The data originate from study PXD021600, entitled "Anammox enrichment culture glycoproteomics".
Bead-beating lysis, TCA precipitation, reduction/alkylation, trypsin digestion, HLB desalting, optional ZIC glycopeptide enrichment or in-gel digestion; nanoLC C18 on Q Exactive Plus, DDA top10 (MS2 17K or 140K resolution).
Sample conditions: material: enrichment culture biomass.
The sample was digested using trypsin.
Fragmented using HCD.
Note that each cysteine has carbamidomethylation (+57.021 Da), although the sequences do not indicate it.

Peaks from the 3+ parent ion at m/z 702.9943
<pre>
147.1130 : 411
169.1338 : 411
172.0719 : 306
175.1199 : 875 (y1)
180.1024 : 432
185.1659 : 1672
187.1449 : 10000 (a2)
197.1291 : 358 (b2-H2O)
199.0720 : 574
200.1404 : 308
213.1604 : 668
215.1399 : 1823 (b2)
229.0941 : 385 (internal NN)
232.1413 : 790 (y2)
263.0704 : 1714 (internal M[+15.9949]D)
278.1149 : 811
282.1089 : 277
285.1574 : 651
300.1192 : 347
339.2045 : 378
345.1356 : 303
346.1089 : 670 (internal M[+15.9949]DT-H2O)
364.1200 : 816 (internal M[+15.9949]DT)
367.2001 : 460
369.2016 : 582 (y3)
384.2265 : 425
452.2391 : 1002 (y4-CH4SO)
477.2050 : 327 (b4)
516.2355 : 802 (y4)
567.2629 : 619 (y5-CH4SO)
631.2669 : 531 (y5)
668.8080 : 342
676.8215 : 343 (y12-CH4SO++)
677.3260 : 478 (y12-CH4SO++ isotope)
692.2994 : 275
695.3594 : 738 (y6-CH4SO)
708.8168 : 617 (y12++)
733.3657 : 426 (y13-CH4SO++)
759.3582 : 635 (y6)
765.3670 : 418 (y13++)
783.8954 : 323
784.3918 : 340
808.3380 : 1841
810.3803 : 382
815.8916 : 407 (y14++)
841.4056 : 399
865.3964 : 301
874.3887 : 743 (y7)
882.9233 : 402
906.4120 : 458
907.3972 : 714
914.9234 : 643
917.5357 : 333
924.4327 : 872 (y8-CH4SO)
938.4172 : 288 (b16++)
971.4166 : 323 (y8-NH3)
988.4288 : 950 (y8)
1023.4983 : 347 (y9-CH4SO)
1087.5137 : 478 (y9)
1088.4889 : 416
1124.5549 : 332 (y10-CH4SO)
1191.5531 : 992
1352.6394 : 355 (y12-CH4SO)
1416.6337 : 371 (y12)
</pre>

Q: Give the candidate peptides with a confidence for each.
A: TLM[+15.9949]DTINNTVNDKDM[+15.9949]HGR
Assignment confidence: confident
Alternative assignments: n/a

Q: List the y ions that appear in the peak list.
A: y1, y2, y3, y4, y5, y6, y7, y8, y9, y12, y13 and y14.